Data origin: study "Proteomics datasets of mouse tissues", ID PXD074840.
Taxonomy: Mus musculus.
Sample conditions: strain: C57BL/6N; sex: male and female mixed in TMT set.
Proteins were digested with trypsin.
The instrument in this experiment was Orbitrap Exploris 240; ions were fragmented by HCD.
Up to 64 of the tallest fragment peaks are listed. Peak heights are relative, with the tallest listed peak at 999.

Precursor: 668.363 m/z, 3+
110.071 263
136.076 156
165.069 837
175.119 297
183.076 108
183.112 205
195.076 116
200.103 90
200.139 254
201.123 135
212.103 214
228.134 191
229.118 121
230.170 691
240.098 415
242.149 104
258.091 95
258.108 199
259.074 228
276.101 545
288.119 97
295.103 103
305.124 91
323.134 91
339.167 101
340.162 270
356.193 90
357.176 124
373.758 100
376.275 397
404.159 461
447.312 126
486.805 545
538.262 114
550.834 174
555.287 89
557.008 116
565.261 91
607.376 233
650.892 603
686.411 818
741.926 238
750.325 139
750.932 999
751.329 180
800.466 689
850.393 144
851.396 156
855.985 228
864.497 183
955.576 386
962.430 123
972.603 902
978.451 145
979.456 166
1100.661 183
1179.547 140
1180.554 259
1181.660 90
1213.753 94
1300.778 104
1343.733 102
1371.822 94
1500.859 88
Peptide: M(+15.99)QQVEASLQPETLRK(+229.16), probability 99%
Modified residues: oxidation on M1 and a TMT 6/10/11-plex tag on K15
Formula: C82[13C]4H148N23[15N]O28S
Theoretical neutral mass: 2002.0720 Da
Intensity explained: 69%
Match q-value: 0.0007
Peak annotations: y1 (376.275) | y4++ (373.758) | y6 (972.603) | y6++ (486.805) | y7 (1100.661) | y7++ (550.834) | y8 (1213.753) | y8++ (607.376) | y9 (1300.778) | y9++ (650.892) | y10 (1371.822) | y10++ (686.411) | y11 (1500.859) | y11++ (750.932) | y12++ (800.466) | y13++ (864.497) | b2 (276.101) | b3 (404.159) | y6-NH3 (955.576) | y11-H2O++ (741.926) | y13-NH3++ (855.985) | b2-CH4SO (212.103) | b2-H2O (258.091) | b2-NH3 (259.074) | b3-CH4SO (340.162) | int(SL-H2O) (183.112) | int(QV-CO) (200.139) | int(SL) (201.123) | int(QV) (228.134) | int(VE) (229.118) | int(LQ) (242.149) | int(EAS) (288.119) | int(QVE-H2O) (339.167) | int(QQV) (356.193) | int(QVE) (357.176) | cleaved tag (230.170)